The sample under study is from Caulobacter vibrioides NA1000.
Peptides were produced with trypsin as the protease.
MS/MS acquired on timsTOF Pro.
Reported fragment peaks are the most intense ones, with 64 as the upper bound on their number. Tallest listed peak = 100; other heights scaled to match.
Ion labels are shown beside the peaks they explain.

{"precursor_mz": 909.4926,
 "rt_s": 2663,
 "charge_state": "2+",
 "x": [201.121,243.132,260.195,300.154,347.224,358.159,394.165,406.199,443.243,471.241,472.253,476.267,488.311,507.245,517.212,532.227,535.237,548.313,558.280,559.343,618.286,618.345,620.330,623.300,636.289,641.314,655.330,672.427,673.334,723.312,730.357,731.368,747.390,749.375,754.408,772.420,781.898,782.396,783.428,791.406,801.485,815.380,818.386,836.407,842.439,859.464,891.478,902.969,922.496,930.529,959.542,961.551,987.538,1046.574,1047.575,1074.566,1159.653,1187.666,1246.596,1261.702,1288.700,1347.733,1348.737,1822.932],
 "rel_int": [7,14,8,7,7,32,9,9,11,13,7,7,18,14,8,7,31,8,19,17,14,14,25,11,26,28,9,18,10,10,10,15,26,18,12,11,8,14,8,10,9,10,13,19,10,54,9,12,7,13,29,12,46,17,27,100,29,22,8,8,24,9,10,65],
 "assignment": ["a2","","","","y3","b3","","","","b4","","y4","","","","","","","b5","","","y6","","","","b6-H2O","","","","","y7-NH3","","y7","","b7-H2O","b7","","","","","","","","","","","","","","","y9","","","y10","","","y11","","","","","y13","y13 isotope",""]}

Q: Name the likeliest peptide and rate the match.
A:
1. VEELSTLSVLEAAELSK: 99%

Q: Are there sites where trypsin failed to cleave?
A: No, none.

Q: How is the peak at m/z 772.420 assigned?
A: m/z 772.420 is due to b7, that is, the first 7 residues (VEELSTL), charge 1+.

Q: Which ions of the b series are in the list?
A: b3, b4, b5 and b7.

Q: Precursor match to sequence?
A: Calculated m/z 909.4908 implies an error of +2.0 ppm.